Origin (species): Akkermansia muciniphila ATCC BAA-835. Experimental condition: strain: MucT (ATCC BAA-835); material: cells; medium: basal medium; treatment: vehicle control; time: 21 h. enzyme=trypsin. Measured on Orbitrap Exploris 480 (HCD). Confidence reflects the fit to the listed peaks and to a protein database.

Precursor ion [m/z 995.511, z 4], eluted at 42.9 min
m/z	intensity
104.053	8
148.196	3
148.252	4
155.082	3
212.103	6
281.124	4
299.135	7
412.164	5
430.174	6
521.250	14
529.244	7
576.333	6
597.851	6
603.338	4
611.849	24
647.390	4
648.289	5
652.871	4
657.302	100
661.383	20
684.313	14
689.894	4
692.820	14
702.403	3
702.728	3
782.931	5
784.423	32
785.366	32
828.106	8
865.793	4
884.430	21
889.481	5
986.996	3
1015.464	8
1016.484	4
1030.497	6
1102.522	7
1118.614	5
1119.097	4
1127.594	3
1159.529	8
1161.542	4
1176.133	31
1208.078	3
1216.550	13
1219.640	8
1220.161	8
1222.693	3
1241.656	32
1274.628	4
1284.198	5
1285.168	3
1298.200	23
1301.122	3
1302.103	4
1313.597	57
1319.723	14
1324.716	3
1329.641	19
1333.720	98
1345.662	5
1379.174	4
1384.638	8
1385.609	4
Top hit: LDGKRPVLASNAVGGESALRLMDMLAPGGSMVTYGAMSR
ID confidence: very strong, 99%
Could also be: none
Theoretical neutral mass: 3977.9948 Da; Matched intensity: 86%; Bonds covered: 19 of 38; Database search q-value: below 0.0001; Source protein: enoyl-[acyl-carrier-protein] reductase (Amuc_1190, B2URD0); Taxon: Akkermansia muciniphila; Order not shown by the fragments: L1-N11, G15-E16, S17-L21, G35-R39
Explained peaks: 657.302 is y13²⁺ | 1333.720 is b26²⁺ | 1313.597 is y13 | 784.423 is b23³⁺ | 785.366 is y7 | 1241.656 is b24²⁺ | 1176.133 is b23²⁺ | 611.849 is b12²⁺ | 1298.200 is b25²⁺ | 884.430 is y8 | 661.383 is b13²⁺ | 1329.641 is y26²⁺ | 692.820 is y14²⁺ | 521.250 is y5 | 684.313 is y6 | 1216.550 is y12 | 1159.529 is y11 | 1015.464 is y9 | 1384.638 is y14 | 104.053 is M immonium | 828.106 is b24³⁺ | 529.244 is int(PGGSMV) | 1102.522 is y10 | 299.135 is int(PGGS) | 576.333 is b11²⁺ | 212.103 is int(PGG) | 430.174 is int(PGGSM) | 1118.614 is b22²⁺ | 782.931 is b16²⁺ | 648.289 is y13-H2O²⁺ | 889.481 is b26³⁺ | 689.894 is b14²⁺ | 603.338 is b12-NH3²⁺ | 865.793 is b25³⁺ | 1379.174 is y27²⁺ | 652.871 is b13-NH3²⁺ | 1208.078 is y23²⁺ | 1222.693 is b12 | 1301.122 is y25²⁺ | 702.403 is b21³⁺ | 155.082 is int(PG) | 1324.716 is b26-H2O²⁺